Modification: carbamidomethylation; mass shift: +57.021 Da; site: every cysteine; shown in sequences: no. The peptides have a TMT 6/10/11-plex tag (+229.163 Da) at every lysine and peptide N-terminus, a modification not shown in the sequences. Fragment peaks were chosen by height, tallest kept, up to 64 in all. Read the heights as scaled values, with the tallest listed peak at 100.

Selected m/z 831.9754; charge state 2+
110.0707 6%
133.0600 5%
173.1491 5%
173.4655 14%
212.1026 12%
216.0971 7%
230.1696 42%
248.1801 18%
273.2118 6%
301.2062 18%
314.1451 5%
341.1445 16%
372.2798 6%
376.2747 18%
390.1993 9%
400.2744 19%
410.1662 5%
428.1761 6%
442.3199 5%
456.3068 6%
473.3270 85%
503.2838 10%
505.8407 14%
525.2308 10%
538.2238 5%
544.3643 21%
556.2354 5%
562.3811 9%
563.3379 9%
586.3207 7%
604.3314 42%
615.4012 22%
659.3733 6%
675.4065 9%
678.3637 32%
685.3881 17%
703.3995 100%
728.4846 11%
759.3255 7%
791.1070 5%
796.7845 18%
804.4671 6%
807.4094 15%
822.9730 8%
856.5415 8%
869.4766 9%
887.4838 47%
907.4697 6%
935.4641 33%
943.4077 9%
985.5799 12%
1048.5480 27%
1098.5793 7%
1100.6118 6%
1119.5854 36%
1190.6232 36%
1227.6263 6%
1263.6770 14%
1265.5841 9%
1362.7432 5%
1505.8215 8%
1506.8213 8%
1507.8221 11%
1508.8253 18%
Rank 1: AVYDEQLAAPK [99%]
Mods: only the fixed ones
Chemical formula: C70[13C]8H125N15[15N]2O22
Matched intensity: 49%
Bonds covered: 10 of 10
From protein: Nucleosome assembly protein (CTHT_0061330, G0SFA2)
Position in protein: 162-172
Taxon: Chaetomium thermophilum
Observed mass: 1661.936 Da
Residues whose order the peaks leave open: none
What each peak is:
cleaved tag	230.17
a1	273.21
b1	301.21
a2	372.28
y1	376.27
b2	400.27
y2	473.33
y3	544.36
b3	563.34
y4	615.40
b4	678.36
y5	728.48
b5	807.41
p-18^2+	822.97
y6	856.54
a6	907.47
b6	935.46
y7	985.58
b7	1048.55
y8	1100.61
b8	1119.59
b9	1190.62
y9	1263.68
y10	1362.74

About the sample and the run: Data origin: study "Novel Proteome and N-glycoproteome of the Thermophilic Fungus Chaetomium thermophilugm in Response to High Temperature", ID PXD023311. Sample origin: Thermochaetoides thermophila. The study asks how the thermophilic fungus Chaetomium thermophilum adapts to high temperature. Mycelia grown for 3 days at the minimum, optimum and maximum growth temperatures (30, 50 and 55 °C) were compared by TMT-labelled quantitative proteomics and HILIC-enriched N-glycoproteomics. Sample conditions: strain: CGMCC 3.17990; material: mycelium; medium: CCM medium; time: 3 days growth; temperature: 30, 50 and 55 °C mixed in one TMT set; fraction: 13. For digestion, trypsin was used. Acquisition details: instrument Q Exactive Plus, fragmentation HCD.